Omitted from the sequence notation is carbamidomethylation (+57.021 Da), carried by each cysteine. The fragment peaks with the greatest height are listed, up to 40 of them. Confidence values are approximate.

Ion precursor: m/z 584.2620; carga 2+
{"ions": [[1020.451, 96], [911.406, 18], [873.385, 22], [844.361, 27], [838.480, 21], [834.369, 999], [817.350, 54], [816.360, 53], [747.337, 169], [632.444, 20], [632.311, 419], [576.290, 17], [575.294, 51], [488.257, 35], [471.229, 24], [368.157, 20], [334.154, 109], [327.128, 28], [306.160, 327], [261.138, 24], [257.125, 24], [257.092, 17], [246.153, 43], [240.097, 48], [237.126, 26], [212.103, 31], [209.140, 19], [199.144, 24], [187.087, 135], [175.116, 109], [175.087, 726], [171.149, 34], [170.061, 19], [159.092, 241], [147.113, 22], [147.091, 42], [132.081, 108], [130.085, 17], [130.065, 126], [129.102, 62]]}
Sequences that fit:
1) FWSDGSNQAR (prob. 99%)
Chemical formula: C50H70N16O17 | Mass error: -0.9 ppm | Intensity explained: 62% | Bond coverage: 8 of 9 | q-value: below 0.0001 | Source protein: Metal-dependent amidohydrolase (TAT secreted) (Rmet_0005, Q1LSI5) | Residues: 338-347 | Organism: Cupriavidus metallidurans
Peaks accounted for: 834.369 y8; 632.311 y6; 306.160 a2; 159.092 imm(W); 747.337 y7; 175.116 y1; 334.154 b2; 1020.451 y9; 817.350 y8-17; 816.360 y8-18; 575.294 y5; 246.153 y2; 488.257 y4; 471.229 y4-17

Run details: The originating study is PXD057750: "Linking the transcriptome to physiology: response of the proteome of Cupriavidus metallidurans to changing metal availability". The analysed material came from Cupriavidus metallidurans CH34. Sample details: medium: Tris-buffered mineral salt medium with sodium gluconate. Digested with trypsin. Fragmentation by HCD; spectra measured on Orbitrap Exploris 480.